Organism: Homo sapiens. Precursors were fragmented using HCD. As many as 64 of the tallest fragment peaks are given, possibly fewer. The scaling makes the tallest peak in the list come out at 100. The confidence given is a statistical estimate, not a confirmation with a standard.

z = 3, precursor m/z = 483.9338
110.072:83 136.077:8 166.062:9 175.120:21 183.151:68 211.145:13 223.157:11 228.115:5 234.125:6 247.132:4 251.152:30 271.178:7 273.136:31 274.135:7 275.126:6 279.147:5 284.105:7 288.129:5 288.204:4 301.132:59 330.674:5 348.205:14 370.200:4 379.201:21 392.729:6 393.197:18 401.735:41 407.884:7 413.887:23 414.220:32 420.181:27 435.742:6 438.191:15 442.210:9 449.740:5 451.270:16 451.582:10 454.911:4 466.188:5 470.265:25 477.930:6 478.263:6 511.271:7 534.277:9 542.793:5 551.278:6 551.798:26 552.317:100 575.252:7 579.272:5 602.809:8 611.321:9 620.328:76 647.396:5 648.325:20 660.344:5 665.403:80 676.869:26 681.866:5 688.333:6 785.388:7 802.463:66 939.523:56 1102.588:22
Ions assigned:
| m/z | ion |
|---|---|
| 110.072 | Imm-H |
| 136.077 | Imm-Y |
| 175.120 | y1 |
| 183.151 | a2 |
| 211.145 | b2 |
| 223.157 | int(LH-CO) |
| 247.132 | b4-H2O++ |
| 251.152 | int(LH) |
| 271.178 | y2-NH3 |
| 273.136 | int(HY-CO) |
| 275.126 | int(HH) |
| 288.204 | y2 |
| 301.132 | int(HY) |
| 348.205 | b3 |
| 392.729 | y6-H2O++ |
| 393.197 | b6++ |
| 401.735 | y6++ |
| 413.887 | y9+++ |
| 414.220 | int(LHY) |
| 438.191 | int(HYH) |
| 449.740 | b7++ |
| 451.270 | y3 |
| 451.582 | y10+++ |
| 470.265 | y7++ |
| 477.930 | parent-H2O+++ |
| 478.263 | parent-NH3+++ |
| 511.271 | b4 |
| 542.793 | y8-H2O++ |
| 551.278 | int(LHYH) |
| 551.798 | y8++ |
| 552.317 | y4 |
| 575.252 | int(HYHH) |
| 611.321 | y9-H2O++ |
| 620.328 | y9++ |
| 647.396 | y5-H2O |
| 648.325 | b5 |
| 665.403 | y5 |
| 676.869 | y10++ |
| 785.388 | b6 |
| 802.463 | y6 |
| 939.523 | y7 |
| 1102.588 | y8 |
Best hit: PLHYHHLTYIR, probability 0.99
Modifications: none; Elemental formula: C69H100N20O15; Precursor error: +8.2 ppm; Explained intensity: 87%; Protein's organism: Homo sapiens; Precursor neutral mass: 1448.780 Da